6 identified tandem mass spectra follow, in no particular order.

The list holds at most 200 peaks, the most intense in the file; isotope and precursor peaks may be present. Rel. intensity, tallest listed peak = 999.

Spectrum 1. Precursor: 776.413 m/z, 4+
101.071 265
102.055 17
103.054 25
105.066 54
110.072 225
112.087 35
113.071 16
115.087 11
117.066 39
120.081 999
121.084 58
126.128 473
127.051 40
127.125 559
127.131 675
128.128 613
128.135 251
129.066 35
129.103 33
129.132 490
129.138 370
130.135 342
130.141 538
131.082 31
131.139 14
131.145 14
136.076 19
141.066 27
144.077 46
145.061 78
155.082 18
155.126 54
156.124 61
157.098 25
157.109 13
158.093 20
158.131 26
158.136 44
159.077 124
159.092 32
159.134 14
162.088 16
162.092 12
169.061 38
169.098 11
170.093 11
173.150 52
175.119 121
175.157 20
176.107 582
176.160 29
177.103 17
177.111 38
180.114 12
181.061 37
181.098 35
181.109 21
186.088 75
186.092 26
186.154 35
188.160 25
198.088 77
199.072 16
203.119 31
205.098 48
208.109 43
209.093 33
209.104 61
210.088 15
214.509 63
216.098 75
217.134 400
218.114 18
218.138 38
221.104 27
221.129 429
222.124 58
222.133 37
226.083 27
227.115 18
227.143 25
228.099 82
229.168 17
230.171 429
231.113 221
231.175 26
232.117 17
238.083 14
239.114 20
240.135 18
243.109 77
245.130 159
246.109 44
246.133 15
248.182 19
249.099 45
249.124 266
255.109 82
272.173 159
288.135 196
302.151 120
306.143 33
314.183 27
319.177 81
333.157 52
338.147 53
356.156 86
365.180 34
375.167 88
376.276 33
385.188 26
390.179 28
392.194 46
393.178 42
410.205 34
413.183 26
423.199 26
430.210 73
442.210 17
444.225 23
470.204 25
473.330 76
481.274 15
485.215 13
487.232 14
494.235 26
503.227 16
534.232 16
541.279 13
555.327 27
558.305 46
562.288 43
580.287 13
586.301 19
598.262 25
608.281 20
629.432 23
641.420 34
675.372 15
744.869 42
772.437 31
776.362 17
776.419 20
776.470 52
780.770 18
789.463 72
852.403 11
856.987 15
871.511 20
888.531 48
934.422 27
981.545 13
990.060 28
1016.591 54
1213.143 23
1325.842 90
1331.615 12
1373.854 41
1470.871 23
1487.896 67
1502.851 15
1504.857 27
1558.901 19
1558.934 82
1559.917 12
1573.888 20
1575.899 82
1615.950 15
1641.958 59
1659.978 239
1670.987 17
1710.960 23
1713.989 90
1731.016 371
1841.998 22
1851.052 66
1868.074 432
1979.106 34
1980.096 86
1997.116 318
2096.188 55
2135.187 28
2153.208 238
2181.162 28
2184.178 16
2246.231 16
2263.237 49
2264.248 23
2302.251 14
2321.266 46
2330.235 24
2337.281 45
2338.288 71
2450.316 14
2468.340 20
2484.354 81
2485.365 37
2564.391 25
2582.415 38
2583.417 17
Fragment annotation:
101.071  imm(Q)
102.055  imm(E)
110.072  imm(H)
112.087  imm(R-NH3)
117.066  internal GS-CO
120.081  imm(F)
121.084  imm(F) 13C
126.128  reporter
127.051  internal GS-H2O
127.125  reporter
127.131  reporter
128.128  reporter
128.135  reporter
129.103  internal GV-CO
129.132  reporter
129.138  reporter
130.135  reporter
130.141  reporter
131.082  internal TG-CO
131.139  reporter
131.145  reporter
141.066  internal TG-H2O
145.061  internal GS
157.098  internal GV
157.109  y1-H2O
158.093  y1-NH3
159.077  internal TG
175.119  y1
177.103  internal FG-CO
181.109  internal HA-CO
186.088  internal GQ
198.088  internal SQ-H2O
205.098  internal FG
209.104  internal HA
216.098  internal SQ
217.134  internal PF-CO
218.138  internal PF-CO 13C
221.129  a2
222.133  a2 13C
228.099  internal TGS-H2O
230.171  intact tag
231.113  b2-H2O
231.175  intact tag 13C
232.117  b2-H2O 13C
243.109  internal GQG
245.130  internal PF
246.109  internal TGS
246.133  internal PF 13C
249.124  b2
272.173  y2
288.135  b3-H2O
302.151  internal PFG
306.143  b3
333.157  internal FGQ
338.147  internal EHA
375.167  b4-H2O
390.179  internal FGQG
393.178  b4
423.199  internal GVEH
430.210  internal QPFG
487.232  internal PFGQG
503.227  b5-H2O
586.301  internal PFGQGV
629.432  y3
772.437  y4-NH3
776.419  p(4+)
789.463  y4
871.511  y5-NH3
888.531  y5
990.060  y13-H2O(2+)
1016.591  y6
1373.854  y7
1470.871  y8-NH3
1487.896  y8
1558.934  y9
1641.958  y10-H2O
1659.978  y10
1713.989  y11-NH3
1731.016  y11
1851.052  y12-NH3
1868.074  y12
1979.106  y13-H2O
1980.096  y13-NH3
1997.116  y13
2096.188  y14
2135.187  y15-H2O
2153.208  y15
2263.237  y16-H2O
2264.248  y16-H2O 13C
2321.266  y17-NH3
2338.288  y17
2468.340  y18-NH3
2564.391  y19-H2O
2582.415  y19
2583.417  y19 13C
Peptide call: FTGSQPFGQGVEHATANK[+229.1629]QVC[+57.0215]K[+229.1629]PR
How sure: 0.99
Intensity explained: 78% | Organism: Homo sapiens | Measured neutral mass: 3101.623 Da

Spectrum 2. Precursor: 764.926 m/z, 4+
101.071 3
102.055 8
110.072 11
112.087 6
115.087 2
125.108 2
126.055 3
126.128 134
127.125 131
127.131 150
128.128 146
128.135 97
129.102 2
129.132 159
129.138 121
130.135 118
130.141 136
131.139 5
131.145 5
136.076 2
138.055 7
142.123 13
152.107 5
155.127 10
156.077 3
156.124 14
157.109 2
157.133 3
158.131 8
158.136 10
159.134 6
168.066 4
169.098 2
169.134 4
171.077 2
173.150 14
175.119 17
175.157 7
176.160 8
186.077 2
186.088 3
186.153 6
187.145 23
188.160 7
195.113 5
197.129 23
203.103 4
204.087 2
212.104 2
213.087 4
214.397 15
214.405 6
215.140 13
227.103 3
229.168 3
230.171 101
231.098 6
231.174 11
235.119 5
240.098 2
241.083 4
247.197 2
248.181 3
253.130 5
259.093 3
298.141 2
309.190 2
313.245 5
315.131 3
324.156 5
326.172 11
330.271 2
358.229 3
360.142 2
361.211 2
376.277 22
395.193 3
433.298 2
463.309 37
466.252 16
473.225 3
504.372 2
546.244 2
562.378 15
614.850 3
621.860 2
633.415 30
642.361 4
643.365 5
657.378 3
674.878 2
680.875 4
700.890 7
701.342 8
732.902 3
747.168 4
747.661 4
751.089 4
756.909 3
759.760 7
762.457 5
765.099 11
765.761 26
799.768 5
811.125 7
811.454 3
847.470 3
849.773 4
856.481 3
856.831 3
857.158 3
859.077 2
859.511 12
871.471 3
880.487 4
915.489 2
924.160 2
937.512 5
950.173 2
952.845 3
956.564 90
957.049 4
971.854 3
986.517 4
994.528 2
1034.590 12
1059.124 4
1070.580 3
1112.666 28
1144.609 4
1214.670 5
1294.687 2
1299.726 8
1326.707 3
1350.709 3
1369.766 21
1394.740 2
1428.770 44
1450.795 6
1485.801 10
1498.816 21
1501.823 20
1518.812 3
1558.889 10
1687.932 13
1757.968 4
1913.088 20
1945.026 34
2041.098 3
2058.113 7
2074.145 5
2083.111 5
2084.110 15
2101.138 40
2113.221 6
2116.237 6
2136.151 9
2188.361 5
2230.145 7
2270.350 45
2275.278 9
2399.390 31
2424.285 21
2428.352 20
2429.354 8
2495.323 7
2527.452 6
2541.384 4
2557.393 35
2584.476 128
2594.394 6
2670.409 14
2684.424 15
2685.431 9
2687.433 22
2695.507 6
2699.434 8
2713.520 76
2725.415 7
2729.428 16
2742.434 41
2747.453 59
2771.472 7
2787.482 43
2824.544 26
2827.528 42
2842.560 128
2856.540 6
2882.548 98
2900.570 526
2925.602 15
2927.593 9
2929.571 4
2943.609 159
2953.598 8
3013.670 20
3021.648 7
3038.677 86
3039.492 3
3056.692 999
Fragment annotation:
101.071  imm(Q)
102.055  imm(E)
112.087  imm(R-NH3)
126.128  reporter
127.125  reporter
127.131  reporter
128.128  reporter
128.135  reporter
129.132  reporter
129.138  reporter
130.135  reporter
130.141  reporter
131.139  reporter
131.145  reporter
187.145  a2
197.129  b2-H2O
215.140  b2
230.171  intact tag
231.174  intact tag 13C
298.141  internal PEA
315.131  internal EGQ
324.156  internal PPE
326.172  b3-H2O
360.142  internal TEE
376.277  y1
395.193  internal PPEA
463.309  y2
473.225  b4
562.378  y3
633.415  y4
762.457  y5
859.511  y6
956.564  y7
957.049  y13(2+)
1112.666  y8
1144.609  b8
1369.766  y10
1498.816  y11
1558.889  b10
1687.932  b11
1913.088  y13
1945.026  b13
2083.111  b14-H2O
2084.110  b14-NH3
2101.138  b14
2270.350  y14
2399.390  y15
2424.285  b17
2495.323  b18
2527.452  y16
2584.476  y17
2594.394  b19
2695.507  y18-H2O
2713.520  y18
2824.544  y19-H2O
2842.560  y19
2925.602  y20-H2O
2943.609  y20
3056.692  p
Peptide call: LTEEGQEK[+229.1629]GK[+229.1629]EQERPPEAVSK[+229.1629]
How sure: 0.99
Intensity explained: 67% | Organism: Homo sapiens | Measured neutral mass: 3055.675 Da

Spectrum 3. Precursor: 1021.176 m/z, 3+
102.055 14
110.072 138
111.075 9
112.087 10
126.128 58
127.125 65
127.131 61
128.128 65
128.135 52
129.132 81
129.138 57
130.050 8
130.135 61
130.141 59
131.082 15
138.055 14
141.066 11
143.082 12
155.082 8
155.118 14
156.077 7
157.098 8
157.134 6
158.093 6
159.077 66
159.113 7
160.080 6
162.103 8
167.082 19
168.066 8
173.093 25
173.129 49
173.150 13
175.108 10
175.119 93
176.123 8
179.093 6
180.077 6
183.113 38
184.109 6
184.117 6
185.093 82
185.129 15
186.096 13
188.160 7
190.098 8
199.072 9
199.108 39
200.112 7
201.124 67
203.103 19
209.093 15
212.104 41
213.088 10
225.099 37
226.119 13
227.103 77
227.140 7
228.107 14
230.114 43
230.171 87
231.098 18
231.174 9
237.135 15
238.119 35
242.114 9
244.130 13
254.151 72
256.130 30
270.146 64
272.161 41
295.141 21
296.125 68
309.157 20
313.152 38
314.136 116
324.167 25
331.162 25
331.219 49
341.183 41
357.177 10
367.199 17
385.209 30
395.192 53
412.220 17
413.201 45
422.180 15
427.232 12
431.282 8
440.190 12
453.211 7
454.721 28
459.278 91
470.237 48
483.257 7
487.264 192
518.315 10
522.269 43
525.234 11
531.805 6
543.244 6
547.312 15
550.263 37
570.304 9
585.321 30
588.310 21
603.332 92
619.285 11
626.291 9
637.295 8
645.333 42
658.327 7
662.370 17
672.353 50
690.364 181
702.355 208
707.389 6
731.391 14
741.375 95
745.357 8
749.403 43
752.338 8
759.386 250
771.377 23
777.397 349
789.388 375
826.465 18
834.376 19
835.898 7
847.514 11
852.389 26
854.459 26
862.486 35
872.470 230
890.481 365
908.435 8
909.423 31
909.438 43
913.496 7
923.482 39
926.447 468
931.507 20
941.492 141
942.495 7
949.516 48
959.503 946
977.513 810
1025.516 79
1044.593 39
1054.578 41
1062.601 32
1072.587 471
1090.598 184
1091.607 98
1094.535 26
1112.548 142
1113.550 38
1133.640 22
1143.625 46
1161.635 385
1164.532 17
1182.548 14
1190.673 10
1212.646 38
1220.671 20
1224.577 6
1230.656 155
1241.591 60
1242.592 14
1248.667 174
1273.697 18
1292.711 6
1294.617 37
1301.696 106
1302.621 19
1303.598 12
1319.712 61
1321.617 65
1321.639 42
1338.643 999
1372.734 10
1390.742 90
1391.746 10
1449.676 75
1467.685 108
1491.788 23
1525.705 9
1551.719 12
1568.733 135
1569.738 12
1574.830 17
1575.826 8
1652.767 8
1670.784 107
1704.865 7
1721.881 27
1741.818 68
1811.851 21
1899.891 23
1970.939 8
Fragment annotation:
102.055  imm(E)
110.072  imm(H)
111.075  imm(H) 13C
112.087  imm(R-NH3)
126.128  reporter
127.125  reporter
127.131  reporter
128.128  reporter
128.135  reporter
129.132  reporter
129.138  reporter
130.135  reporter
130.141  reporter
131.082  internal AS-CO
141.066  internal AS-H2O
143.082  internal AA
155.082  internal AT-H2O
157.098  internal PS-CO
157.134  internal LA-CO
158.093  y1-NH3
159.077  internal AS
160.080  internal AS 13C
167.082  internal PS-H2O
173.093  internal AT
173.129  internal SL-CO
175.108  internal TT-CO
175.119  y1
176.123  y1 13C
183.113  internal SL-H2O
184.117  internal SL-H2O 13C
185.093  internal PS
185.129  internal LA
186.096  internal PS 13C
199.108  internal TP
200.112  internal TP 13C
201.124  internal SL
203.103  internal TT
209.093  internal EP-H2O
212.104  internal ASA-H2O
213.088  internal TE-H2O
225.099  internal HS
226.119  internal AAT-H2O
227.103  internal EP
228.107  internal EP 13C
230.114  internal ASA
230.171  intact tag
231.098  internal TE
231.174  intact tag 13C
237.135  internal VH
238.119  internal GTP-H2O
244.130  internal AAT
254.151  internal SLA-H2O
256.130  internal GTP
272.161  internal SLA
295.141  internal PSQ-H2O
296.125  internal PES-H2O
313.152  internal PSQ
314.136  internal PES
324.167  internal SVH
331.162  internal SAAT
331.219  b1
431.282  a2
453.211  internal ESVH
454.721  y9-H2O(2+)
459.278  b2
470.237  y4-NH3
487.264  y4
518.315  a3
550.263  internal PESVH
570.304  y5-H2O
585.321  b4-H2O
588.310  y5
603.332  b4
637.295  internal PESVHS
645.333  y6
662.370  a5
672.353  b5-H2O
690.364  b5
702.355  y7
749.403  a6
759.386  b6-H2O
771.377  y8-H2O
777.397  b6
789.388  y8
862.486  a7
872.470  b7-H2O
890.481  b7
908.435  y9-H2O
909.423  y9-NH3
909.438  y9-H2O 13C
926.447  y9
949.516  a8
959.503  b8-H2O
977.513  b8
1025.516  y10
1062.601  a9
1072.587  b9-H2O
1090.598  b9
1091.607  b9 13C
1094.535  y11-H2O
1112.548  y11
1113.550  y11 13C
1133.640  a10
1143.625  b10-H2O
1161.635  b10
1220.671  a11
1230.656  b11-H2O
1241.591  y12
1242.592  y12 13C
1248.667  b11
1301.696  b12-H2O
1319.712  b12
1321.617  y13-NH3
1338.643  y13
1372.734  b13-H2O
1390.742  b13
1391.746  b13 13C
1449.676  y14-H2O
1467.685  y14
1491.788  b14
1551.719  y15-NH3
1568.733  y15
1569.738  y15 13C
1574.830  b15-H2O
1575.826  b15-H2O 13C
1652.767  y16-NH3
1704.865  b16-NH3
1721.881  b16
1811.851  y18
Peptide call: [+229.1629]-TQSGSSLSLASAATTEPESVHSGGTPSQR as its M+2 isotope
How sure: 0.99
Intensity explained: 88% | Organism: Homo sapiens | Measured neutral mass: 3060.506 Da (M+2 peak)

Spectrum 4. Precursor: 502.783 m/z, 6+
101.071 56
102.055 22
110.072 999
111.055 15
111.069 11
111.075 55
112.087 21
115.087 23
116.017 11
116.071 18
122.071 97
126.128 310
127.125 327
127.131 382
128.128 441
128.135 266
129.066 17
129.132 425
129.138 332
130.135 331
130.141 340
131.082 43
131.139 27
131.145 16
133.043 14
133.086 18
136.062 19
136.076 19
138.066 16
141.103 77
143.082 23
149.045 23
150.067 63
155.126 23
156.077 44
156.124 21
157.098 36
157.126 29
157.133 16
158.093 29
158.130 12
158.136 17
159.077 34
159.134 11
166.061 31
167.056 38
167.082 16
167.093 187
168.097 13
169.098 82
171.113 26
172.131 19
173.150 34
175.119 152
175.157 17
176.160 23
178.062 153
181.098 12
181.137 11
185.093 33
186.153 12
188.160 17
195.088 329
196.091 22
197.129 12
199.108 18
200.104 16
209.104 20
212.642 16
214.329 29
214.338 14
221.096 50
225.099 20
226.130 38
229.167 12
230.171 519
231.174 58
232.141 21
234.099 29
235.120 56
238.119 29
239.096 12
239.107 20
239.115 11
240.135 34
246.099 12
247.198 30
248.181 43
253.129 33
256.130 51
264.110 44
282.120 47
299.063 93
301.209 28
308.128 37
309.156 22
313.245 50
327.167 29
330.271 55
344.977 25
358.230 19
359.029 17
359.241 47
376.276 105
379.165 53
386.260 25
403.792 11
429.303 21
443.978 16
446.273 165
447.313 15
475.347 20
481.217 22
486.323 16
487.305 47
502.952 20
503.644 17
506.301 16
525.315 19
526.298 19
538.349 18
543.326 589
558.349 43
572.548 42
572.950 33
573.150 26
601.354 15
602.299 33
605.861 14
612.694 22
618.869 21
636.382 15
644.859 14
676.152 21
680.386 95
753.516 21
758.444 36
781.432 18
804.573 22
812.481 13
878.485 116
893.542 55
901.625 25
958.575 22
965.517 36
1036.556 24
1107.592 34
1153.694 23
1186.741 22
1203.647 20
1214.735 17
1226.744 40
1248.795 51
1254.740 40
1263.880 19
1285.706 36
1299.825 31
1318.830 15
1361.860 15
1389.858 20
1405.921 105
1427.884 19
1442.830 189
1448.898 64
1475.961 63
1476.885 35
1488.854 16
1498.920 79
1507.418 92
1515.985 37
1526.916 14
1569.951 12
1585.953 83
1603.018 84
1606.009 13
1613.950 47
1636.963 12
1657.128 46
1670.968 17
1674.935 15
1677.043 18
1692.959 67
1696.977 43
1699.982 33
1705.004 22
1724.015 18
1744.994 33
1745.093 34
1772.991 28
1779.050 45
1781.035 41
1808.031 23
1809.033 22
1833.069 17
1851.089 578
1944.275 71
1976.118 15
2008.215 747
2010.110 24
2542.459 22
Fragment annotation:
101.071  imm(Q)
110.072  imm(H)
111.075  imm(H) 13C
112.087  imm(R-NH3)
126.128  reporter
127.125  reporter
127.131  reporter
128.128  reporter
128.135  reporter
129.132  reporter
129.138  reporter
130.135  reporter
130.141  reporter
131.139  reporter
131.145  reporter
158.093  y1-NH3
167.093  a2
168.097  a2 13C
175.119  y1
195.088  b2
196.091  b2 13C
230.171  intact tag
231.174  intact tag 13C
238.119  internal ASP-H2O
240.135  internal PAA
256.130  internal ASP
264.110  b3-H2O
282.120  b3
327.167  internal PAAS
359.241  y3
446.273  y4
481.217  b5
525.315  y5-H2O
526.298  y5-NH3
543.326  y5
680.386  y6
781.432  y7
878.485  y8
965.517  y9
1036.556  y10
1107.592  y11
1670.968  b14
1808.031  b15
1809.033  b15 13C
1976.118  b17
Peptide call: GHSAQIAK[+229.1629]PIRPGQHPAASPTHPSAIR
How sure: 0.90
Intensity explained: 53% | Organism: Homo sapiens | Measured neutral mass: 3010.654 Da

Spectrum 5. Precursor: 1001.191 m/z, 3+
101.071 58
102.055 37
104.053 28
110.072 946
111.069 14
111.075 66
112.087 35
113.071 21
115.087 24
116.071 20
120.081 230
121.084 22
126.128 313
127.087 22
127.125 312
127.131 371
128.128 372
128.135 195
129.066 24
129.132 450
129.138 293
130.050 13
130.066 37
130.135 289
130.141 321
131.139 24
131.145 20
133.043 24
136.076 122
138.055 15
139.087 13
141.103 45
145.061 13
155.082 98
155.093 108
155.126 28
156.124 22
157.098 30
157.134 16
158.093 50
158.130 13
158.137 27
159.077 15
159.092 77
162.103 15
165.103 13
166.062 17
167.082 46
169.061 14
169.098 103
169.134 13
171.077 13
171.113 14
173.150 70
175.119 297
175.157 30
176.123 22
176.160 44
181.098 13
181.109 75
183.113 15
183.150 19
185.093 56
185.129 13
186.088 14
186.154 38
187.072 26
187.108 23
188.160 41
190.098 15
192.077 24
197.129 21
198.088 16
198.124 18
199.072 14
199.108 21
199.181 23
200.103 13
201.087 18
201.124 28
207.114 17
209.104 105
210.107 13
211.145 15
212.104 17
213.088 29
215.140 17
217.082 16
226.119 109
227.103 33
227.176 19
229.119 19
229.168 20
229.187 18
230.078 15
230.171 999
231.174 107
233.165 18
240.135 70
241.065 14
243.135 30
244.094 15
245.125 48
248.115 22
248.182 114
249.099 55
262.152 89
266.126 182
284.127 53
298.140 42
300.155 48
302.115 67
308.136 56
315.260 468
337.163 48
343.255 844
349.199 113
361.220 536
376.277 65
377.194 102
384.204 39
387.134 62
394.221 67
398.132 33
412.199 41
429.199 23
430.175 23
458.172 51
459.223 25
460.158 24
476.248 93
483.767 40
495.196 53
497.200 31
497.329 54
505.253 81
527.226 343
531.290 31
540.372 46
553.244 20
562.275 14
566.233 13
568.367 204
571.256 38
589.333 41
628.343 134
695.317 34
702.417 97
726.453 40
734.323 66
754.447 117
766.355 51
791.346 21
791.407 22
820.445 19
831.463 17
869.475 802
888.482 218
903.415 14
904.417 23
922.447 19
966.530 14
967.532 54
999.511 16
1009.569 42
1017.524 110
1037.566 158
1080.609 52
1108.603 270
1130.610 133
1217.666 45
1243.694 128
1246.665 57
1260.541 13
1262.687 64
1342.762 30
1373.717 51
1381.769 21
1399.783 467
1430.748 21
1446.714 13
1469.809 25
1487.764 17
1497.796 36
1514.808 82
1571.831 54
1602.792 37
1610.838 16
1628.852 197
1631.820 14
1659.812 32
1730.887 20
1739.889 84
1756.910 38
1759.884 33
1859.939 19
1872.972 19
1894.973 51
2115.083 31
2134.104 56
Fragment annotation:
101.071  imm(Q)
102.055  imm(E)
110.072  imm(H)
111.075  imm(H) 13C
112.087  imm(R-NH3)
126.128  reporter
127.087  internal PG-CO
127.125  reporter
127.131  reporter
128.128  reporter
128.135  reporter
129.066  internal GA
129.132  reporter
129.138  reporter
130.135  reporter
130.141  reporter
131.139  reporter
131.145  reporter
141.103  internal PA-CO
155.082  internal PG
157.098  internal GV
158.093  y1-NH3
159.077  internal EG-CO
159.092  imm(W)
169.061  internal EG-H2O
169.098  internal PA
175.119  y1
176.123  y1 13C
181.109  internal AH-CO
185.093  internal DP-CO
186.088  internal QG
187.072  internal EG
187.108  internal VS
199.181  internal LL-CO
201.124  internal ID-CO
209.104  internal AH
210.107  internal AH 13C
213.088  internal DP
215.140  internal LE-CO
226.119  internal PGA
227.176  internal LL
229.119  internal ID
230.078  internal GGN[+0.9840]
230.171  intact tag
231.174  intact tag 13C
240.135  internal PAA
243.135  internal LE
245.125  y2-NH3
262.152  y2
266.126  internal HQ
284.127  internal DPA
300.155  internal LEG
302.115  internal WD
315.260  a1
337.163  internal AHQ
343.255  b1
361.220  y3
377.194  internal PAAH
412.199  internal PGAW
429.199  internal LEGE
430.175  internal GAWD
459.223  y4-NH3
476.248  y4
497.329  b3
505.253  internal PAAHQ
527.226  internal PGAWD
540.372  a4
562.275  internal PAAHQG
568.367  b4
589.333  y5
702.417  y6
726.453  a5
754.447  b5
831.463  y7
869.475  b6
888.482  y8
966.530  b7
999.511  y9-H2O
1009.569  a8
1017.524  y9
1037.566  b8
1080.609  a9
1108.603  b9
1130.610  y10
1243.694  y11
1342.762  y12
1373.717  b11
1381.769  y13-H2O
1399.783  y13
1430.748  b12
1487.764  b13
1497.796  y14-NH3
1514.808  y14
1571.831  y15
1602.792  b14
1610.838  y16-H2O
1628.852  y16
1631.820  a15
1659.812  b15
1739.889  y17-NH3
1756.910  y17
2115.083  y21-H2O
Peptide call: [+229.1629]-LPGAWDPAAHQGGN[+0.9840]GVLLEGELIDVSR
How sure: 0.99
Intensity explained: 80% | Organism: Homo sapiens | Measured neutral mass: 3000.551 Da

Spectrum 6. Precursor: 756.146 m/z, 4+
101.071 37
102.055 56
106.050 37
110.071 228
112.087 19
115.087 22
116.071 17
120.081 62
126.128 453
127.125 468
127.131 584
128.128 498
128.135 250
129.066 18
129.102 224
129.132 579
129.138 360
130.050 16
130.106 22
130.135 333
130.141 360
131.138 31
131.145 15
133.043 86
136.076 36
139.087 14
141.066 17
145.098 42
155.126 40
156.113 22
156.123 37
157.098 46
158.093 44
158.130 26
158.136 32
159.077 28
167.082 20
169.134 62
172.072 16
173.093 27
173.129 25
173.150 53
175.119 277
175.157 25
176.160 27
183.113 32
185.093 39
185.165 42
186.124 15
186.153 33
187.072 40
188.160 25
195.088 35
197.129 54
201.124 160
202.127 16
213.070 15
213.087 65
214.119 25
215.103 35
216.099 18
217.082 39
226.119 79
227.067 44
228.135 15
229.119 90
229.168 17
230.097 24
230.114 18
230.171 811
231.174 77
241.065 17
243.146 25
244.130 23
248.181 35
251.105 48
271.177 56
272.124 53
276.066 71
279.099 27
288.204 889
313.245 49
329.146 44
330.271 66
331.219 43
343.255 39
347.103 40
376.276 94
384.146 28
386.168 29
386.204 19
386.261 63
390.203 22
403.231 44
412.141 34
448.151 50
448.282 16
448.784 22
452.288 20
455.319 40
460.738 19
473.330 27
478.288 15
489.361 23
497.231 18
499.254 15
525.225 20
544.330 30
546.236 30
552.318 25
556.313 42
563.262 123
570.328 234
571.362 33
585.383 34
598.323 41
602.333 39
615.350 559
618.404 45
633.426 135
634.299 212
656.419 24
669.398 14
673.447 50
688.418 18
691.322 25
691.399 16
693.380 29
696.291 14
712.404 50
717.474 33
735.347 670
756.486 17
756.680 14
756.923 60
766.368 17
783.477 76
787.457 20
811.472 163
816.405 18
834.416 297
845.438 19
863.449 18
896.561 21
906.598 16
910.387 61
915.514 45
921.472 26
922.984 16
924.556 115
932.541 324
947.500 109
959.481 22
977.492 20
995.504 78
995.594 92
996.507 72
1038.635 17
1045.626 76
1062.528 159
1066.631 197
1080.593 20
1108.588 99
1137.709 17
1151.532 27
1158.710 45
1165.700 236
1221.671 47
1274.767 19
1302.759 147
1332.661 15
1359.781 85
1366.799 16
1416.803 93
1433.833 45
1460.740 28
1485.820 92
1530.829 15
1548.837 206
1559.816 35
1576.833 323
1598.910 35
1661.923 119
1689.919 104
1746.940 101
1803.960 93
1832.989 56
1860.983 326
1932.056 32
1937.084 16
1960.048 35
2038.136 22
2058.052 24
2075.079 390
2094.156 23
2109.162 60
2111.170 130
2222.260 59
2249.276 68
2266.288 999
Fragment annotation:
110.071  imm(H)
112.087  imm(R-NH3)
126.128  reporter
127.125  reporter
127.131  reporter
128.128  reporter
128.135  reporter
129.102  internal GV-CO
129.132  reporter
129.138  reporter
130.135  reporter
130.141  reporter
131.138  reporter
131.145  reporter
133.043  a1
145.098  internal TA-CO
157.098  internal GV
158.093  y1-NH3
169.134  internal PV-CO
172.072  internal GGG
173.093  internal TA
173.129  internal VT-CO
175.119  y1
183.113  internal VT-H2O
195.088  internal HG
197.129  internal PV
201.124  internal VT
202.127  internal VT 13C
214.119  internal GGV
215.103  internal VD
228.135  internal IGG
229.119  internal DL
230.097  a2
230.171  intact tag
231.174  intact tag 13C
271.177  y2-NH3
272.124  internal GVD
276.066  internal C[+57.0215]D
288.204  y2
329.146  internal GGVD
347.103  internal AC[+57.0215]D
386.204  y3-NH3
403.231  y3
412.141  internal HGGC[+57.0215]
448.151  internal TAC[+57.0215]D
452.288  internal PVIAA
455.319  internal PK[+229.1629]
546.236  y4-NH3
563.262  y4
598.323  b3-NH3
615.350  b3
634.299  y5
712.404  b4
735.347  y6
783.477  a5
811.472  b5
816.405  y7-H2O
834.416  y7
896.561  a6
924.556  b6
947.500  y8
995.594  b7
1038.635  a8
1062.528  y9
1066.631  b8
1137.709  a9
1165.700  b9
1274.767  a10
1302.759  b10
1332.661  y13
1359.781  b11
1416.803  b12
1548.837  a13
1559.816  b13-NH3
1576.833  b13
1661.923  a14
1689.919  b14
1746.940  b15
1803.960  b16
1832.989  a17
1860.983  b17
1932.056  a18
1960.048  b18
2058.052  b19-NH3
2075.079  b19
Peptide call: C[+57.0215]PK[+229.1629]PVIAAVHGGC[+57.0215]IGGGVDLVTAC[+57.0215]DIR
How sure: 0.99
Intensity explained: 70% | Organism: Homo sapiens | Measured neutral mass: 3020.555 Da

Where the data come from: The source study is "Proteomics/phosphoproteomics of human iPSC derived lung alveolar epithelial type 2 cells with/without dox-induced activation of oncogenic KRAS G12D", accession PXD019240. The sample analysed here came from Homo sapiens. Proteins were subjected to digestion with trypsin. For these measurements the instrument was Q Exactive HF-X. Fragments with a clear isotope pattern were recalculated as singly charged ions.